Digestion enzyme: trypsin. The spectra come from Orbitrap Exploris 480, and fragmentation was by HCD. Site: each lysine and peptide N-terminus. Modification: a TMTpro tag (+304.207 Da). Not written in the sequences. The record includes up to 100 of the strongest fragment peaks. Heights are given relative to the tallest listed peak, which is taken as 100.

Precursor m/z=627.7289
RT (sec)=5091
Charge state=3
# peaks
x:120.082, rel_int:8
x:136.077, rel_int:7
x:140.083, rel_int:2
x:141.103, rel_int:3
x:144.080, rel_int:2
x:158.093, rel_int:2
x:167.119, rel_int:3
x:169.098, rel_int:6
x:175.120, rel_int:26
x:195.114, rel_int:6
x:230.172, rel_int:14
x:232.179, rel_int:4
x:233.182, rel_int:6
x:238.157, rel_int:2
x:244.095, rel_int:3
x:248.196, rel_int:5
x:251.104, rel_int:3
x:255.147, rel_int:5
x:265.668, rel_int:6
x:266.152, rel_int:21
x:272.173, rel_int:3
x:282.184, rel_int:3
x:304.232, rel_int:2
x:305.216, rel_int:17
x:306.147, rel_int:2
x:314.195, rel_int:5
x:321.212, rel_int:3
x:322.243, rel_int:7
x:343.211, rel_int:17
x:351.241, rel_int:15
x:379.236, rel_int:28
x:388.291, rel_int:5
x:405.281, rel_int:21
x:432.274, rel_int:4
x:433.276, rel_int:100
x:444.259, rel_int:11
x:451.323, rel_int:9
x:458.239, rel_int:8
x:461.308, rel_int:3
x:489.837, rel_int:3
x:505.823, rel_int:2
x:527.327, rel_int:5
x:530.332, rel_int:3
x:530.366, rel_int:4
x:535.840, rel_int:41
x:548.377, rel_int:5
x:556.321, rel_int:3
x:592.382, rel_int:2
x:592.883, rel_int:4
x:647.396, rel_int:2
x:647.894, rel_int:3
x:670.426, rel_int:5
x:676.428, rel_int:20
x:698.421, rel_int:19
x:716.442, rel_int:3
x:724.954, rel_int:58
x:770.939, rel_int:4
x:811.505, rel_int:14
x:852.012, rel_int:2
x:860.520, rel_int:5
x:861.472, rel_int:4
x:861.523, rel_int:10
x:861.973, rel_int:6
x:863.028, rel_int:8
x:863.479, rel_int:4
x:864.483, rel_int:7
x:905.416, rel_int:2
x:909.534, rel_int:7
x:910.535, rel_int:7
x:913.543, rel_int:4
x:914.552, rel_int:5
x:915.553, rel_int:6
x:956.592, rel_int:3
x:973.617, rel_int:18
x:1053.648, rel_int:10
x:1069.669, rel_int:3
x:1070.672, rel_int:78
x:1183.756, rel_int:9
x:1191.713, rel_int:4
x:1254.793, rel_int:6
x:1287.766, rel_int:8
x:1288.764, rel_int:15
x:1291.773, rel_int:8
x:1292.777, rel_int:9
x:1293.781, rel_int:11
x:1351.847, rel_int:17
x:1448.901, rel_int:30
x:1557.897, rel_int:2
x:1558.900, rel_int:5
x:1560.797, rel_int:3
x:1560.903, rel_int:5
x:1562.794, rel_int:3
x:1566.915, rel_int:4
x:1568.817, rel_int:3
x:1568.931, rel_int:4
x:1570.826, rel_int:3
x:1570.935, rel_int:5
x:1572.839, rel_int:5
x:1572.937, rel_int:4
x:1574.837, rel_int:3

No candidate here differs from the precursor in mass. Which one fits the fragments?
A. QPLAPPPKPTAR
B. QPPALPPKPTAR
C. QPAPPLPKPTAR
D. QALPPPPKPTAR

The answer is QPPALPPKPTAR, option B. Number of matched b and y ions: 12 for A, 16 for B, 12 for C and 9 for D.

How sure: 98%
Peak annotations:
m/z 433.276: b1+
m/z 1070.672: y7+
m/z 724.954: y11++
m/z 535.840: y7++
m/z 1448.901: y11+
m/z 379.236: internal PPAL
m/z 175.120: y1+
m/z 266.152: internal PPA
m/z 405.281: a1+
m/z 676.428: y10++
m/z 698.421: b4+
m/z 973.617: y6+
m/z 305.216: intact tag
m/z 1351.847: y10+
m/z 811.505: b5+
m/z 444.259: y4+
m/z 1053.648: y7-NH3+
m/z 1183.756: y8+
m/z 1254.793: y9+
m/z 169.098: internal PA
m/z 195.114: internal PP
m/z 670.426: a4+
m/z 527.327: y7-NH3++
m/z 530.366: internal PK
m/z 167.119: internal PP-CO
m/z 956.592: y6-NH3+
m/z 141.103: internal PA-CO
m/z 716.442: y11-NH3++
m/z 530.332: b2+
m/z 282.184: internal PAL
m/z 592.382: y8++
m/z 158.093: y1-NH3+